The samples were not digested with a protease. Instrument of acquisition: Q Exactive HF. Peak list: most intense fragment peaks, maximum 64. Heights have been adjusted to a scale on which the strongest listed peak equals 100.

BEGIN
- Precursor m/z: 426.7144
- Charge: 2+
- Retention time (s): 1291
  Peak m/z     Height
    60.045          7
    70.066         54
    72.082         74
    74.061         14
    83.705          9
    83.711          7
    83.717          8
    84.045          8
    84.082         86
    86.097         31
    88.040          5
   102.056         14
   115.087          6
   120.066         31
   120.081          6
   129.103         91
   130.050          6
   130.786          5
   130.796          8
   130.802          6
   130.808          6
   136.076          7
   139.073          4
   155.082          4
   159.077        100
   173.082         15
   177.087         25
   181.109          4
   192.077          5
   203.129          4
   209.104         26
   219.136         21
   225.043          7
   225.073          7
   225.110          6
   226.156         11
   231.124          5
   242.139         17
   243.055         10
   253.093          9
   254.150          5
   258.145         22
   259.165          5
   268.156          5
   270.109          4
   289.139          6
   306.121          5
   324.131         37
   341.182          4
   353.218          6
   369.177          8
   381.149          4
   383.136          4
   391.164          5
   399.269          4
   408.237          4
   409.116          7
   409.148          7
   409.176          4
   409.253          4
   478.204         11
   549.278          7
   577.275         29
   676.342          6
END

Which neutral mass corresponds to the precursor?
Subtract 1.00728 from the m/z and multiply the result by 2: 851.414 Da.

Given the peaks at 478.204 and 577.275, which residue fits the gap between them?
A residue mass of 99.068, that of valine (V), matches the observed gap of 99.071.

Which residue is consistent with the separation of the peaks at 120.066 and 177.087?
The step is 57.021; glycine (G) has residue mass 57.021 and matches it.

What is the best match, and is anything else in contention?
AHDPGVVGT, probability 99%

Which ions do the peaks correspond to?
159.077 [y2-H2O], 72.082 [V immonium], 70.066 [P immonium], 324.131 [b3], 120.066 [y1], 577.275 [b6], 209.104 [b2], 177.087 [y2], 258.145 [y3-H2O], 102.056 [y1-H2O], 74.061 [T immonium], 478.204 [b5], 253.093 [internal-HD], 369.177 [internal-DPGV], 549.278 [a6], 676.342 [b7], 289.139 [b6^2], 353.218 [internal-PGVV], 88.040 [D immonium], 306.121 [b3-H2O], 254.150 [internal-PGV], 155.082 [internal-PG], 181.109 [a2], 270.109 [internal-DPG]

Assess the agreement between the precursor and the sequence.
Error in ppm: +0.6 (calculated m/z 426.7141).

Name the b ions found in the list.
b2, b3, b5, b6 and b7.

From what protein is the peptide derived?
Apoptosis inducing factor BLCAP (BLCAP, P62952), residues 79 to 87.

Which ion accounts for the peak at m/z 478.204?
m/z 478.204, ion b5, the first 5 residues (AHDPG), charge 1+.